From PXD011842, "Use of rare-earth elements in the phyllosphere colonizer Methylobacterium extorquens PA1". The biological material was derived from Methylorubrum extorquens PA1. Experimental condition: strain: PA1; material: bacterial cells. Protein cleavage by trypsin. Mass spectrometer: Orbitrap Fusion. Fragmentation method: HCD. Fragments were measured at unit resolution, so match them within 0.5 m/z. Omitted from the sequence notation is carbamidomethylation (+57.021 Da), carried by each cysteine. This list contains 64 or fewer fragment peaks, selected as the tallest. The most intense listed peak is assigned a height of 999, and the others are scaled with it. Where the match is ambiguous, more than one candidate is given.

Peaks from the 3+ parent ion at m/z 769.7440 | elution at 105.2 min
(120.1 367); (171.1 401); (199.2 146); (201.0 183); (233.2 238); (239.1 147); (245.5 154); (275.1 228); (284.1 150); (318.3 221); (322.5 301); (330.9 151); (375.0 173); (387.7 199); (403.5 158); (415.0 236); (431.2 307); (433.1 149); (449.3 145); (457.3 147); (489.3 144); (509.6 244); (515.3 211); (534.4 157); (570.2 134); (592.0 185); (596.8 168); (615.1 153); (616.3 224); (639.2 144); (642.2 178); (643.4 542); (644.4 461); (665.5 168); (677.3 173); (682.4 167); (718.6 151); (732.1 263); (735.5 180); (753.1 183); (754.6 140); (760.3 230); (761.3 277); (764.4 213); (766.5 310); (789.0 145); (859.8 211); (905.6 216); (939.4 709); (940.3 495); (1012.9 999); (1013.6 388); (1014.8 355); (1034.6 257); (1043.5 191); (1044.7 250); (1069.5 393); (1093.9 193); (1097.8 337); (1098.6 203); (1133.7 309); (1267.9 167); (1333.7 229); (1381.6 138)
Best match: IGLFGDEIESIVEFDPLTGKK (high, 99%)
PTMs: none
Chemical formula: C106H167N23O34
Calculated monoisotopic mass: 2306.2046 Da
Error: +2.4 ppm
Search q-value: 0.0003
Protein match: UvrABC system protein B (uvrB, A0AAX3WCL1)
Location: 391-411
Neutral mass: 2306.210 Da
Order not fixed by the main ion series: G5-E9, S10-I11, F14-D15, P16-L17, T18-G19
Ions assigned: 120.1 [imm. F], 171.1 [b2], 275.1 [y2], 284.1 [b3], 322.5 [y6++], 431.2 [b4], 433.1 [y4], 643.4 [y6], 766.5 [b14-H2O++], 905.6 [y8], 939.4 [y17++], 1012.9 [y18++], 1034.6 [y9], 1043.5 [b10-H2O], 1069.5 [y19++], 1097.8 [y20++], 1133.7 [y10], 1333.7 [y12]